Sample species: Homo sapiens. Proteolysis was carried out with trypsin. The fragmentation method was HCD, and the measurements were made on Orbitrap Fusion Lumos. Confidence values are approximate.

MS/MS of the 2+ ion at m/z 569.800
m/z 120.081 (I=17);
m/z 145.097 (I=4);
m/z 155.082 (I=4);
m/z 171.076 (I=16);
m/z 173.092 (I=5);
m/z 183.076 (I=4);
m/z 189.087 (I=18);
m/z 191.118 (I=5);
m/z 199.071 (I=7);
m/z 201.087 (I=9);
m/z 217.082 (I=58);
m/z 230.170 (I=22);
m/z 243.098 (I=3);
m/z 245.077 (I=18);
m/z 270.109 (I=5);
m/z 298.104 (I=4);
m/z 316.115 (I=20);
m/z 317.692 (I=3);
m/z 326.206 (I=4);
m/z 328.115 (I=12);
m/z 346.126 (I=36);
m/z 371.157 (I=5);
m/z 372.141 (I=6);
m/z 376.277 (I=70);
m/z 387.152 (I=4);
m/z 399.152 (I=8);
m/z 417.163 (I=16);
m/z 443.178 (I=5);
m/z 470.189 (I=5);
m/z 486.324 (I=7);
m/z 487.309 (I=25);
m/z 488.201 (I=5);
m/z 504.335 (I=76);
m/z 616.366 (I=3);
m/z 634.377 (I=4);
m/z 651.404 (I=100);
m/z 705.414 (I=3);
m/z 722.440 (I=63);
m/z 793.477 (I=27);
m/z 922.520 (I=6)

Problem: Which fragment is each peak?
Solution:
immonium F 120.081
int(EA-CO) 173.092
int(EA-H2O) 183.076
a2 189.087
b2-H2O 199.071
int(EA) 201.087
b2 217.082
intact tag 230.170
int(DE) 245.077
int(DEA-H2O) 298.104
int(DEA) 316.115
b3-H2O 328.115
b3 346.126
y1 376.277
int(DEAA) 387.152
b4-H2O 399.152
b4 417.163
b5-H2O 470.189
y2-H2O 486.324
y2-NH3 487.309
b5 488.201
y2 504.335
y3-NH3 634.377
y3 651.404
y4-NH3 705.414
y4 722.440
y5 793.477
y6 922.520

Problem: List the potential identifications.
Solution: TDEAAFQK[TMT6plex] - very strong

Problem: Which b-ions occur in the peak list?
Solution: b2, b3, b4 and b5.

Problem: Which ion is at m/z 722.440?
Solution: You are looking at y4 at m/z 722.440, which corresponds to the last 4 residues (AFQK), charge 1+.